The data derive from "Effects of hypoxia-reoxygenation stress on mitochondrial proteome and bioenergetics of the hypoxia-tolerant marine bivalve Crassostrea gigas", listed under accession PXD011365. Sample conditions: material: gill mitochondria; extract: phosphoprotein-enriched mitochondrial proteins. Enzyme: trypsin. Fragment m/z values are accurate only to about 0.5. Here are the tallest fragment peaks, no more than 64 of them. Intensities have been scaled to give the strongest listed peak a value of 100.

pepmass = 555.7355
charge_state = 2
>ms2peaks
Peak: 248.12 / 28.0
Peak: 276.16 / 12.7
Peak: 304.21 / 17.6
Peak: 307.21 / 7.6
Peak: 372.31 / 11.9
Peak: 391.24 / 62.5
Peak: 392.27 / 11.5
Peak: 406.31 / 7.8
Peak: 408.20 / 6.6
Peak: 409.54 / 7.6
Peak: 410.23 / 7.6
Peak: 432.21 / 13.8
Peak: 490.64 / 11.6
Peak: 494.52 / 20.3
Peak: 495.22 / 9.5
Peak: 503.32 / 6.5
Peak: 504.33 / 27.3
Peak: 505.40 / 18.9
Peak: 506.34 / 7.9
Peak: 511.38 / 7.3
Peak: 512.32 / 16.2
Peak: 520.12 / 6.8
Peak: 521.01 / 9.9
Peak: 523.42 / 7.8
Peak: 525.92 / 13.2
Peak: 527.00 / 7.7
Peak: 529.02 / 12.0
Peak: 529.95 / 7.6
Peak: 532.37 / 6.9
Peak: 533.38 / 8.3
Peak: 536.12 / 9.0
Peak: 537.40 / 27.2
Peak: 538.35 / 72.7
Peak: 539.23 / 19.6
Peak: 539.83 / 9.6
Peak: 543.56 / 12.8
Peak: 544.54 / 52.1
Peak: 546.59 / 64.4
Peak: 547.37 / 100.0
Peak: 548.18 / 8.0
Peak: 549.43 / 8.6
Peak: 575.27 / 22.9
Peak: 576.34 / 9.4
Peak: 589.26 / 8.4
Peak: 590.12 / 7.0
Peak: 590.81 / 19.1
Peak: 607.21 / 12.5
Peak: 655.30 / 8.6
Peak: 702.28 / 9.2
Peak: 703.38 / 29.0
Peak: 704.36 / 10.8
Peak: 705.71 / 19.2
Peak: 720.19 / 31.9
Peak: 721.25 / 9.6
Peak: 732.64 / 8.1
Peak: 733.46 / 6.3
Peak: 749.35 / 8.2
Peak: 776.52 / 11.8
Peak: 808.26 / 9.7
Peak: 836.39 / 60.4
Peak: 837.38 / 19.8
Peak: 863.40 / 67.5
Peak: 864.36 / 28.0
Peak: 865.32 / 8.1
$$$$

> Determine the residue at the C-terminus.
R, that is, arginine.

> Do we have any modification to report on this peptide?
The answer is yes: carbamidomethylation on C2 and carbamidomethylation on C3.

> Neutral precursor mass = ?
The calculation (m/z − 1.00728) × 2 returns 1109.456 Da.

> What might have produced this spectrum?
SC[Carbamidomethyl]C[Carbamidomethyl]QALSER
Reliability: 0.99
Also possible: none in contention

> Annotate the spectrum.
{"863.40": "y7", "546.59": "precursor-H2O++", "391.24": "y3", "720.19": "b6", "703.38": "y6", "248.12": "b2", "864.36": "y7 isotope", "504.33": "y4", "575.27": "y5", "304.21": "y2", "512.32": "y8++", "432.21": "y7++", "607.21": "b5", "392.27": "y3 isotope", "704.36": "y6 isotope", "721.25": "b6 isotope", "576.34": "y5 isotope", "702.28": "b6-H2O", "536.12": "b4", "589.26": "b5-H2O", "408.20": "b3", "503.32": "y8-H2O++"}

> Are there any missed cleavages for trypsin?
There are none.

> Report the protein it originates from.
Metaxin-2 (CGI_10010832, K1R100), residues 189 to 197.

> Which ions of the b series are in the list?
b2, b3, b4, b5 and b6.